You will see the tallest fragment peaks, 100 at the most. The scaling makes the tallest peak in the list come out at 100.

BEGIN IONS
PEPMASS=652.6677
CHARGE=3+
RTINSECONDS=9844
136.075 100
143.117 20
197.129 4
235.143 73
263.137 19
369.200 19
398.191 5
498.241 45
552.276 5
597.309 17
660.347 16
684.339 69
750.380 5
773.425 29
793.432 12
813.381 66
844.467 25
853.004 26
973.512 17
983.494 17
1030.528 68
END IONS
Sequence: AFGREVIAEGLESVEHGR
Confidence: 0.99
Not ruled out: none close
Modifications: none | Chemical formula: C84H134N26O28 | Explained intensity: 60% | Cleavages seen: 10 of 17 | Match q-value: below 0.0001
Marked peaks: 369.200 [y3], 398.191 [y7-H2O 2+], 498.241 [y4], 597.309 [y5], 660.347 [b6], 684.339 [y6], 773.425 [b7], 813.381 [y7], 844.467 [b8], 973.512 [b9], 983.494 [y9], 1030.528 [b10]

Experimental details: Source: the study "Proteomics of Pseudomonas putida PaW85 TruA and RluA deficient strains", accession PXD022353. Taxonomy: Pseudomonas putida KT2440. Recorded for this sample: strain: PaW85 (KT2440 isogenic); material: whole cells; genotype: rluA deletion; medium: M9 glucose + casamino acids; time: mid-log phase. Protease for the digest: trypsin. Analysis was carried out on LTQ Orbitrap XL.